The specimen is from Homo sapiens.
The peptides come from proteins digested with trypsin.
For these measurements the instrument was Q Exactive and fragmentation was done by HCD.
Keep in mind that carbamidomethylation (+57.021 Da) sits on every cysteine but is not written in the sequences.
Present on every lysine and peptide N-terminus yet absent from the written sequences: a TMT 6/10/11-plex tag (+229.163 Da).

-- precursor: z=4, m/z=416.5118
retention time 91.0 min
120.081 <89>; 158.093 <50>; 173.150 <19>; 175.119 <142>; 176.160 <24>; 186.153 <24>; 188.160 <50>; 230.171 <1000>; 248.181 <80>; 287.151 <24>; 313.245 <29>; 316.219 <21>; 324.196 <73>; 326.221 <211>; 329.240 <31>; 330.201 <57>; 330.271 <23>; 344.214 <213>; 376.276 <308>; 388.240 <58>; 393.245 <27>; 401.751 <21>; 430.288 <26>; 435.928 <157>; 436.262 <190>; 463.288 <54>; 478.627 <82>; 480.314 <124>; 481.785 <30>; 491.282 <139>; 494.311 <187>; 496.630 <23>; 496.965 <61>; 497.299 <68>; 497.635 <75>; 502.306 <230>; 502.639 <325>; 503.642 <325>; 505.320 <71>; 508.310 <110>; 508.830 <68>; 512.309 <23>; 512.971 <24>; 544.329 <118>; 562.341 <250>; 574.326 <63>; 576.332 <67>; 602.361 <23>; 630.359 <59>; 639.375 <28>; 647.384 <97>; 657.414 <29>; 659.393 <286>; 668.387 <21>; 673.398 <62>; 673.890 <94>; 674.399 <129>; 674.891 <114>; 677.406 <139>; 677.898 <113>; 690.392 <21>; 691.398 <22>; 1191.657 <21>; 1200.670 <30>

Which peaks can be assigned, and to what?
120.081	imm. F
230.171	whole tag
316.219	a_1
324.196	b_3++
330.201	y_4++
344.214	b_1
376.276	y_1
463.288	a_2
491.282	b_2
494.311	b_4-NH3++
505.320	y_2
508.830	y_5++
544.329	y_3-H2O
562.341	y_3
630.359	b_3-NH3
647.384	b_3
659.393	y_4

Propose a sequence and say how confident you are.
NFRKPGEK
Match confidence: 99%

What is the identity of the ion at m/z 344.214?
The ion observed at m/z 344.214 is b_1. It represents the first residue (N), charge 1+.

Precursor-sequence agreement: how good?
Computed m/z 416.5119, giving -0.3 ppm error.